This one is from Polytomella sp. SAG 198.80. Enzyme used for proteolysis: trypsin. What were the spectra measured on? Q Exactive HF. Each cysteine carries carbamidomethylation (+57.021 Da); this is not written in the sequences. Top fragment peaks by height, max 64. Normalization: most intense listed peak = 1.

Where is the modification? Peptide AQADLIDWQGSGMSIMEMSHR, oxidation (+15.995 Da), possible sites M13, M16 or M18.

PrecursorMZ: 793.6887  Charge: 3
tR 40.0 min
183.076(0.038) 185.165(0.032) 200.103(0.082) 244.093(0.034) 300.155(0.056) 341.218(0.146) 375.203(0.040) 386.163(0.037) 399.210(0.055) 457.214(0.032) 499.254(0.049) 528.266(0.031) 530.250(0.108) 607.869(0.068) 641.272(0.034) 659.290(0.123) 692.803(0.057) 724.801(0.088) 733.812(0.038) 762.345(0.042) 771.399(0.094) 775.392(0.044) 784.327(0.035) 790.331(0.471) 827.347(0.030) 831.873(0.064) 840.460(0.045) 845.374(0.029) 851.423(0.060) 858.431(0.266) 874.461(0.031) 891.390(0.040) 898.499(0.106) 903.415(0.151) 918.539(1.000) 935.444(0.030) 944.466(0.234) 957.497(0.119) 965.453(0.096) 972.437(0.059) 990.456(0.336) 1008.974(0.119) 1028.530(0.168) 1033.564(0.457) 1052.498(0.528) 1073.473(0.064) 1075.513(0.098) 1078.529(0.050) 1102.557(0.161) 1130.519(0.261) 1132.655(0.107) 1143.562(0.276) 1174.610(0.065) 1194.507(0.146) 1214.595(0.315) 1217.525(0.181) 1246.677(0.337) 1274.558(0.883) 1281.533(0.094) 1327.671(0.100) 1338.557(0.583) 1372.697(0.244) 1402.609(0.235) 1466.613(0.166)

The modification is on M13: AQADLIDWQGSGM[Oxidation]SIMEMSHR. For y6 at 790.331, y7 at 903.415 and y8 at 990.456, M13 gives a match and placement on M16 gives none. The observation of y6 at 790.331, y7 at 903.415 and y8 at 990.456 is consistent with M13 and inconsistent with M18.

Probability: 99%
Peak annotations: b2-NH3 = 183.076, b2 = 200.103, internal-ADL = 300.155, b4 = 386.163, y3 = 399.210, b5 = 499.254, y4 = 530.250, y11++ = 641.272, y5 = 659.290, y13-H2O++ = 724.801, y13++ = 733.812, y6 = 790.331, y7 = 903.415, y8-H2O = 972.437, y8 = 990.456, y10 = 1194.507, y12-CH4SO = 1274.558, y11 = 1281.533, y12 = 1338.557, y13 = 1466.613